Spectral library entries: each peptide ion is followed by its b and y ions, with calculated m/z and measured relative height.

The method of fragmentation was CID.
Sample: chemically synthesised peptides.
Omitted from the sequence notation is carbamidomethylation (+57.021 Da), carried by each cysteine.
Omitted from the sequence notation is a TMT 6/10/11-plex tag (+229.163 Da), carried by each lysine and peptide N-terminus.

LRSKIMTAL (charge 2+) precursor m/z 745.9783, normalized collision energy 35
343.254	3	b1
472.326	9	b4²⁺
499.355	5	b2
528.868	15	b5²⁺
548.311	2	y5
574.855	3	y8²⁺
586.387	18	b3
594.389	30	b6²⁺
644.912	47	b7²⁺
680.431	100	b8²⁺
905.569	5	y6
943.645	2	b4
992.601	12	y7
1056.729	3	b5
1148.702	3	y8
1187.770	5	b6
1288.818	2	b7

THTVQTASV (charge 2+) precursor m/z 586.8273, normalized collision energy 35
205.118	3	y2
377.203	3	y4
398.729	18	b5²⁺
449.253	29	b6²⁺
468.277	6	b2
484.772	100	b7²⁺
505.262	12	y5
528.288	26	b8²⁺
569.324	40	b3
604.330	3	y6
668.393	22	b4
796.451	14	b5
897.499	3	b6
968.536	3	b7

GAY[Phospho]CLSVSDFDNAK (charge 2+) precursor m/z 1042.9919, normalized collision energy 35
358.229	3	b2
376.276	16	y1
447.313	9	y2
513.259	2	y7²⁺
561.356	44	y3
562.793	4	y8²⁺
601.258	6	b3
662.851	7	y10²⁺
676.383	9	y4
742.866	3	y11²⁺
761.289	9	b4
823.451	52	y5
864.381	1	y12²⁺
874.373	20	b5
899.900	2	y13²⁺
938.478	11	y6
961.405	7	b6
1025.510	100	y7
1060.474	5	b7
1124.578	11	y8
1147.506	2	b8
1211.611	16	y9
1262.533	36	b9
1324.695	4	y10
1409.601	4	b10
1484.725	3	y11
1524.628	27	b11
1638.671	2	b12
1709.708	8	b13
1727.755	4	y12
1798.792	1	y13

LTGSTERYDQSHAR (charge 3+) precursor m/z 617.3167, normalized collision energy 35
175.119	1	y1
246.156	3	y2
343.254	8	b1
357.170	1	y6²⁺
383.215	5	y3
438.702	2	y7²⁺
444.302	6	b2
470.247	7	y4
487.777	21	b7²⁺
501.323	6	b3
516.752	26	y8²⁺
569.309	7	b8²⁺
581.273	24	y9²⁺
588.355	13	b4
598.306	68	y5
626.822	100	b9²⁺
631.797	1	y10²⁺
675.313	2	y11²⁺
689.403	8	b5
690.852	9	b10²⁺
703.824	5	y12²⁺
713.333	11	y6
734.367	28	b11²⁺
754.348	22	y13²⁺
802.897	21	b12²⁺
818.446	22	b6
838.416	39	b13²⁺
876.396	14	y7
1252.637	1	b9

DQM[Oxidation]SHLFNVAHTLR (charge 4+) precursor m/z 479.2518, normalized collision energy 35
175.119	5	y1
263.658	23	y4²⁺
288.203	7	y2
299.177	7	y5²⁺
345.197	16	b1
348.711	5	y6²⁺
389.251	34	y3
403.228	11	y10³⁺
405.733	5	y7²⁺
422.695	20	b5²⁺
432.239	7	y11³⁺
473.256	11	b2
509.252	18	b11³⁺
523.937	11	y13³⁺
526.310	80	y4
535.809	25	y9²⁺
542.935	7	b12³⁺
552.771	9	b7²⁺
580.629	9	b13³⁺
597.347	18	y5
604.338	9	y10²⁺
609.792	100	b8²⁺
620.291	5	b3
647.854	5	y11²⁺
659.327	86	b9²⁺
694.845	39	b10²⁺
696.415	9	y6
707.323	5	b4

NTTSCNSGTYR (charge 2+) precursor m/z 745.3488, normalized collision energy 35
338.182	11	y2
344.213	53	b1
439.230	15	y3
445.261	32	b2
472.698	5	y8²⁺
496.251	22	y4
546.308	59	b3
583.283	32	y5
633.341	58	b4
697.326	84	y6
793.371	23	b5
857.357	16	y7
907.414	43	b6
944.389	70	y8
994.446	28	b7
1045.437	45	y9
1051.468	22	b8
1146.484	77	y10
1152.515	100	b9
1315.579	47	b10

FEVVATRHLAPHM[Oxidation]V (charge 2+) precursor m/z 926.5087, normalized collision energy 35
377.239	6	b1
402.181	15	y3
499.233	38	y4
506.281	32	b2
570.270	9	y5
585.335	3	b8²⁺
605.350	18	b3
641.877	32	b9²⁺
673.872	3	y12²⁺
677.396	15	b10²⁺
683.354	6	y6
704.418	24	b4
738.393	18	y13²⁺
775.455	12	b5
794.451	41	b12²⁺
820.413	15	y7
867.969	26	b13²⁺
876.503	9	b6
1032.604	12	b7
1077.562	6	y9
1148.599	12	y10
1169.663	6	b8
1247.668	6	y11
1282.747	41	b9
1346.736	6	y12
1353.784	100	b10